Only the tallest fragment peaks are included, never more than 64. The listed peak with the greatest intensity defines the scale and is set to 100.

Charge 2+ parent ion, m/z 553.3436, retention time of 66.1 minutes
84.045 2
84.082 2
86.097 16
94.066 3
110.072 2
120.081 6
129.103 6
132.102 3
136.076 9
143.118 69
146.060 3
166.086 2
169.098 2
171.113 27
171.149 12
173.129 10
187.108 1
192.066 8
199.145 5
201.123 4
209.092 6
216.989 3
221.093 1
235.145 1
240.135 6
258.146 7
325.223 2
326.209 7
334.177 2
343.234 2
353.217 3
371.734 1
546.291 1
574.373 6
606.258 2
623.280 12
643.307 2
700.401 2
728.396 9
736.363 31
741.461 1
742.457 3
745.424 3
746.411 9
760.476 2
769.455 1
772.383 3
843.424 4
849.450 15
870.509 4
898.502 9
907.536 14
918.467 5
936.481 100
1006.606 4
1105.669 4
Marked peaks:
immonium L/I 86.10
y(8) 907.54
a(2) 171.15
immonium F 120.08
b(2) 199.15
y(9) 1006.61
y(3) 334.18
immonium K-NH3 84.08
y(1) 166.09
y(7) 760.48
Matches:
#1 VVFGKKLPAF [90%]
Calculated mass: 1104.6696 Da; Mass error: +2.8 ppm; Matched intensity: 14%; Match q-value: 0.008; Source protein: E3 ubiquitin-protein ligase ZNF598 (ZNF598, Q86UK7); Protein positions: 75-84; Precursor neutral mass: 1104.673 Da

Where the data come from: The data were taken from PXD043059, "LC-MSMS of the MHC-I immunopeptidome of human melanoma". Biological source: Homo sapiens. Sample details: extract: MHC class I immunoprecipitated peptides. The analysis was done without digesting the sample with a protease. Instrument of acquisition: orbitrap.